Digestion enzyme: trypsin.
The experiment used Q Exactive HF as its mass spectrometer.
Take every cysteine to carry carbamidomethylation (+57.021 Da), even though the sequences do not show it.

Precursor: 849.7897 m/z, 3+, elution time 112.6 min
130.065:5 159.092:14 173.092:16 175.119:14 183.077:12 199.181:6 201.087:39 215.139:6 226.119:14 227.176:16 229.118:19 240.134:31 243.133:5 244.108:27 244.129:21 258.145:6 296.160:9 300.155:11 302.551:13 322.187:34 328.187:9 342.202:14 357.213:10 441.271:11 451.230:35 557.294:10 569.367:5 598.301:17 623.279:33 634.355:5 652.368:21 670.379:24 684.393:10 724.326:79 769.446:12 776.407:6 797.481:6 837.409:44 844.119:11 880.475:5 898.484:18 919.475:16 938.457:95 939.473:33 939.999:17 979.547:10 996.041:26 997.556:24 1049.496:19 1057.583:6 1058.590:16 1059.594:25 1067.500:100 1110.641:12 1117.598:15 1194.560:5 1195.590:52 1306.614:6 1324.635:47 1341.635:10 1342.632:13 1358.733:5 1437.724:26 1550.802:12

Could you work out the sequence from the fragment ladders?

Given a precursor m/z of 849.7897 and a charge of 3+, the neutral mass equals 2546.347 Da.

Beginning at water plus a proton (19.018), read the y ions from the C-terminus:
y1 175.119: +156.101 = R
y2 322.187: +147.068 = F
y3 451.230: +129.043 = E
y5 623.279: +172.049 = a gap that fits D + G (order open)
y6 724.326: +101.047 = T
y7 837.409: +113.083 = L/I
y8 938.457: +101.048 = T
y9 1067.500: +129.043 = E
y10 1195.590: +128.090 = K
y11 1324.635: +129.045 = E
y12 1437.724: +113.089 = L/I
y13 1550.802: +113.078 = L/I
The gap from the last y ion to the whole peptide (MH+) is 996.55, which corresponds to a gap that this step does not resolve

b series, read from the N-terminus, starting from a proton (1.007):
b2 201.087: +200.080 = a gap that fits A + E (order open)
b(n) 557.294: +356.207 = a gap that this step does not resolve
b(n) 670.379: +113.085 = L/I
b(n) 769.446: +99.067 = V
b(n) 898.484: +129.038 = E
b(n) 997.556: +99.072 = V
b(n) 1110.641: +113.085 = L/I

These singly charged ions give only part of the sequence: [200.080 Da][356.207 Da]LVEVLLEKETLT[172.049 Da]EFR. L = Leu or Ile.

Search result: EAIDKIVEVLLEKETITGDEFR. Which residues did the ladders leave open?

- EA: calculated 200.080, observed 200.080
- IDK: calculated 356.206, observed 356.207
- GD: calculated 172.048, observed 172.049
Peptide mass: 2546.348 Da (calculated).

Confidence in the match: 99%
Labelled peaks: y_1 at 175.119, y_2 at 322.187, y_3 at 451.230, y_3++ at 226.119, y_5 at 623.279, y_6 at 724.326, y_7 at 837.409, y_8 at 938.457, y_9 at 1067.500, y_10 at 1195.590, y_10++ at 598.301, y_11 at 1324.635, y_12 at 1437.724, y_13 at 1550.802, y_17++ at 996.041, y_19++ at 1117.598, b_2 at 201.087, b_5 at 557.294, b_6 at 670.379, b_7 at 769.446, b_8 at 898.484, b_9 at 997.556, b_10 at 1110.641, y_9-H2O at 1049.496, b_2-H2O at 183.077, b_3-H2O at 296.160, b_6-H2O at 652.368, b_8-H2O at 880.475, b_9-H2O at 979.547, a_2 at 173.092, precursor-NH3+++ at 844.119, internal LL-CO at 199.181, internal TI at 215.139, internal LL at 227.176, internal ID at 229.118, internal EK-H2O at 240.134, internal LE at 243.133, internal DK at 244.129, internal EK at 258.145, internal AID at 300.155, internal VEV at 328.187, internal IVE at 342.202, internal IDK at 357.213, internal IVEV at 441.271